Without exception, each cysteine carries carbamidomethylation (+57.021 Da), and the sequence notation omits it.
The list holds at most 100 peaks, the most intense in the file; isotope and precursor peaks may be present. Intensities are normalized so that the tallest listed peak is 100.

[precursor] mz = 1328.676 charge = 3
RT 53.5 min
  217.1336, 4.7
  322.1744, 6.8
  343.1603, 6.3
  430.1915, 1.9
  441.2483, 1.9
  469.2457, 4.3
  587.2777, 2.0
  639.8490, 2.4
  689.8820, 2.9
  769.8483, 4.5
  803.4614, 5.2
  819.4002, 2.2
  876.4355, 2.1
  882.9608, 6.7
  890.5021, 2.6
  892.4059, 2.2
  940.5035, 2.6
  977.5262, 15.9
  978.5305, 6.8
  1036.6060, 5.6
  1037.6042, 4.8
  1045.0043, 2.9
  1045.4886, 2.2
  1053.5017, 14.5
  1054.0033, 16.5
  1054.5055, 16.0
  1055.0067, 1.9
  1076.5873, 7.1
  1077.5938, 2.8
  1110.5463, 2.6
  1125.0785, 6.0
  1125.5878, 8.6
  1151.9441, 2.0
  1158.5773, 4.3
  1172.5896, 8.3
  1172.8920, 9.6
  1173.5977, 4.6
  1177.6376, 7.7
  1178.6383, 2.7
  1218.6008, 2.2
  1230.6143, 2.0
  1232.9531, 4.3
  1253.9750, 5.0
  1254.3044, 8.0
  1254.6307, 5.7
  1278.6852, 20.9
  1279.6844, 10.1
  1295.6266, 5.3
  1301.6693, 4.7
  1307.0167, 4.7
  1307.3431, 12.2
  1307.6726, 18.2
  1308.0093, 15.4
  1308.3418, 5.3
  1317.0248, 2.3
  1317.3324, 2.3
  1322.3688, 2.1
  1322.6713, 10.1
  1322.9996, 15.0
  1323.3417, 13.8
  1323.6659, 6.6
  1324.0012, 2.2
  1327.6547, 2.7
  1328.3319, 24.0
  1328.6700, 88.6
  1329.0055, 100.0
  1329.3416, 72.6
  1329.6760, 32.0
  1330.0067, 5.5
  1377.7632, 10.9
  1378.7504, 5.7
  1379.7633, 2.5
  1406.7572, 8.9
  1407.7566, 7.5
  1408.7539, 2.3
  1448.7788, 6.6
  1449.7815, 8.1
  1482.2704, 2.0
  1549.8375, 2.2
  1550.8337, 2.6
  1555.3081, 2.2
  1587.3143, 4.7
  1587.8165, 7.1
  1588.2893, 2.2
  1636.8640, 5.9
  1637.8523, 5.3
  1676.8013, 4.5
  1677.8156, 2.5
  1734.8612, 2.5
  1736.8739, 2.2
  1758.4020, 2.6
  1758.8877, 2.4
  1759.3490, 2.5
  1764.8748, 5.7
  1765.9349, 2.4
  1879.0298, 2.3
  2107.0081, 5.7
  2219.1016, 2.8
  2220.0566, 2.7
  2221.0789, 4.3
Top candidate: QIPFPSGTPLHANSMVSENVIQSTAVTTVSSGTKEQIK
Certainty: highly likely
Modified residues: none
Matched intensity: 26%
Bond coverage: 13 of 37
From protein: Aminoacyl tRNA synthase complex-interacting multifunctional protein 1 (AIMP1, Q12904)
Position in protein: 77-114
Measured neutral mass: 3983.006 Da
Order not shown by the fragments: Q1-S17, E18-V20, G32-K38
Interpreted peaks:
m/z 322.1744: b3-NH3
m/z 343.1603: int(ENV)
m/z 430.1915: int(VSEN)
m/z 469.2457: b4-NH3
m/z 587.2777: int(PFPSGT)
m/z 639.8490: y12++
m/z 803.4614: y7
m/z 882.9608: y17++
m/z 890.5021: y8
m/z 977.5262: y9
m/z 978.5305: y9 M+1
m/z 1045.0043: b20-H2O++
m/z 1045.4886: b20-NH3++
m/z 1076.5873: y10
m/z 1077.5938: y10 M+1
m/z 1110.5463: b21++
m/z 1158.5773: b11-NH3
m/z 1177.6376: y11
m/z 1178.6383: y11 M+1
m/z 1278.6852: y12
m/z 1279.6844: y12 M+1
m/z 1295.6266: b25-NH3++
m/z 1322.6713: precursor-H2O+++
m/z 1322.9996: precursor-H2O+++ M+1
m/z 1323.3417: precursor-H2O+++ M+2
m/z 1323.6659: precursor-H2O+++ M+3
m/z 1377.7632: y13
m/z 1448.7788: y14
m/z 1449.7815: y14 M+1
m/z 1549.8375: y15
m/z 1550.8337: y15 M+1
m/z 1636.8640: y16
m/z 1736.8739: a17
m/z 1764.8748: b17
m/z 2107.0081: b20

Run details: Sampled organism(s): Homo sapiens. Cleaved with trypsin. MS/MS fragmentation: HCD.